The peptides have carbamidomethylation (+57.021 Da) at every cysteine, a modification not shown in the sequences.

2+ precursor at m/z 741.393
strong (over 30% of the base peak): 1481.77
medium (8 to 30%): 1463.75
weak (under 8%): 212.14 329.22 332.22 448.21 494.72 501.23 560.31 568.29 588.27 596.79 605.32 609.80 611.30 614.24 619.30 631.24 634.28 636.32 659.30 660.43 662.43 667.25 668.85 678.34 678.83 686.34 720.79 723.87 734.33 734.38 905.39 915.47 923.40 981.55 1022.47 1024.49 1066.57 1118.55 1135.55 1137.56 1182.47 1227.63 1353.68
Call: KQDEGTYTVITVK (0.99)
Formula: C65H108N16O23 | Calculated monoisotopic mass: 1480.7773 Da | Share of listed intensity explained: 72% | Precursor neutral mass: 1480.771 Da | Order not shown by the fragments: Q2-E4, G5-Y7, T11-K13
Fragment assignments:
mz,ion
329.22,y3-H2O
501.23,b4
568.29,b10(2+)
609.80,b11-H2O(2+)
660.43,y6
905.39,b8-H2O
923.40,b8
981.55,y9
1022.47,b9
1135.55,b10
1353.68,y12
1481.77,precursor

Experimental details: Species of origin: Bos taurus. The protease here was trypsin. Mass spectrometer used: timsTOF.